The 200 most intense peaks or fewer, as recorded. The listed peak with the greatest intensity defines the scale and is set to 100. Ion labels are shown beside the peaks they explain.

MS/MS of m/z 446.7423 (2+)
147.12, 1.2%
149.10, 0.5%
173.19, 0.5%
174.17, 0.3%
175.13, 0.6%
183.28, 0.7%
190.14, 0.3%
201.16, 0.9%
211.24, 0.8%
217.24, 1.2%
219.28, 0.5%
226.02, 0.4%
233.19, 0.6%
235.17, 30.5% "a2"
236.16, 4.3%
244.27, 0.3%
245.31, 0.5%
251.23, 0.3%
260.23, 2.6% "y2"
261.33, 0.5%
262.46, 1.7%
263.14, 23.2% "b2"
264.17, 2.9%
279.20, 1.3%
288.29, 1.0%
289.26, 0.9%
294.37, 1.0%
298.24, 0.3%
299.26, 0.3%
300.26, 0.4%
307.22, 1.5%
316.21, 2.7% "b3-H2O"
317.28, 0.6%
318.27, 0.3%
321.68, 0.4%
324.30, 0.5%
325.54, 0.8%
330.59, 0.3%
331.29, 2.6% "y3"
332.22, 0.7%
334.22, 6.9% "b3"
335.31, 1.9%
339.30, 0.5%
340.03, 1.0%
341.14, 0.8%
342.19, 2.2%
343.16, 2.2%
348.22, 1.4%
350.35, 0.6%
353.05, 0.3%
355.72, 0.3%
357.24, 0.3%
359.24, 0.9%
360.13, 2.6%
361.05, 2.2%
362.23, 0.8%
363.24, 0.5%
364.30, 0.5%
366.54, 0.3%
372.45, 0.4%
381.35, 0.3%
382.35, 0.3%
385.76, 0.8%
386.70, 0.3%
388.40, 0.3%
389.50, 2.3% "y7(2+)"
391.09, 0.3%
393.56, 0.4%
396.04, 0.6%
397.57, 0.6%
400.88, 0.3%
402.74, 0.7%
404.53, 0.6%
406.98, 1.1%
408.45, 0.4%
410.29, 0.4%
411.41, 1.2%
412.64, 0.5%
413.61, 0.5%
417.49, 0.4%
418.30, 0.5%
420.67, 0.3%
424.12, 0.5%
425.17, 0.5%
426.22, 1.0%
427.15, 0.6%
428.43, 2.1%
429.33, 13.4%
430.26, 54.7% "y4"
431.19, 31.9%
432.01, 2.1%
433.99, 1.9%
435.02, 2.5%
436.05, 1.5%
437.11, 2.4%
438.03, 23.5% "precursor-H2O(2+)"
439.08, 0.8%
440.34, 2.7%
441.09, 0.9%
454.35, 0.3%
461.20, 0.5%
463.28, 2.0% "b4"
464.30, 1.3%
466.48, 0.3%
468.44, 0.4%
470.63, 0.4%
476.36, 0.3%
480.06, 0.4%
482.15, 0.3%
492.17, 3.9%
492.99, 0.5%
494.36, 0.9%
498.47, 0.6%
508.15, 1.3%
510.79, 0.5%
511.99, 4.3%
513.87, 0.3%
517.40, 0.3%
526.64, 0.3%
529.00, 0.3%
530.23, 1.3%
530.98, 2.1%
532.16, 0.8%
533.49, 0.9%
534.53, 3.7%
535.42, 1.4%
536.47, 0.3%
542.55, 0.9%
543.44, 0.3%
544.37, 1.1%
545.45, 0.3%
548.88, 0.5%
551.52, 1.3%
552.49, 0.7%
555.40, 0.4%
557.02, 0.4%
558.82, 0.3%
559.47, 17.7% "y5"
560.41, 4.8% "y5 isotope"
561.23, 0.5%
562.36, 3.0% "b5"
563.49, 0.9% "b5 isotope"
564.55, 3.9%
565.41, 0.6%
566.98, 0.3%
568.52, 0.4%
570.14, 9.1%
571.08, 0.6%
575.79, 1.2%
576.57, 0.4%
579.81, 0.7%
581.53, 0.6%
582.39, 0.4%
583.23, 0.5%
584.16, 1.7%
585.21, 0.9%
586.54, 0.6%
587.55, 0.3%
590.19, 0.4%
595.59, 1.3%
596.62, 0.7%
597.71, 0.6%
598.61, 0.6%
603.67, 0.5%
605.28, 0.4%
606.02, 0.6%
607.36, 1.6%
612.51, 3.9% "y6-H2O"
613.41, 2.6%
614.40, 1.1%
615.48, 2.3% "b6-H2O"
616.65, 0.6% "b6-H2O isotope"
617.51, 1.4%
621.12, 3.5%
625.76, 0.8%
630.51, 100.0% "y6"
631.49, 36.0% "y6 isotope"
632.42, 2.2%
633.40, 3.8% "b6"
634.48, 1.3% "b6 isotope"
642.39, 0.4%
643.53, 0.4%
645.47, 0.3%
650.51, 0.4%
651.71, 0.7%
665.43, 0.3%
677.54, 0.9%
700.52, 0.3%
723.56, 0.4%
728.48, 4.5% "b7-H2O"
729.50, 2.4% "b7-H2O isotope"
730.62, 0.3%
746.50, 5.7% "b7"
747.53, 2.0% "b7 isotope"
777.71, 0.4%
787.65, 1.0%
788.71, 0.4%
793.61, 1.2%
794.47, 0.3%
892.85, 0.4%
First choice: DFAEVALK, 0.99
Modifications: none
Formula: C41H65N9O13
Calculated mass: 891.4702 Da
Precursor error: -0.2 ppm
Bond coverage: 7 of 7
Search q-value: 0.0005
Order not fixed by the main ion series: none

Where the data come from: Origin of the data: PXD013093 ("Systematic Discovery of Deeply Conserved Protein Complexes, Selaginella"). The origin of the sample is Selaginella moellendorffii. Sample conditions: run type: fraction series; material: green tissue; extract: native protein extract, size exclusion chromatography; fraction: SEC fraction 05. Proteolysis: trypsin. The instrument in this experiment was Orbitrap Fusion Lumos. Expect fragment mass errors of up to 0.5 m/z.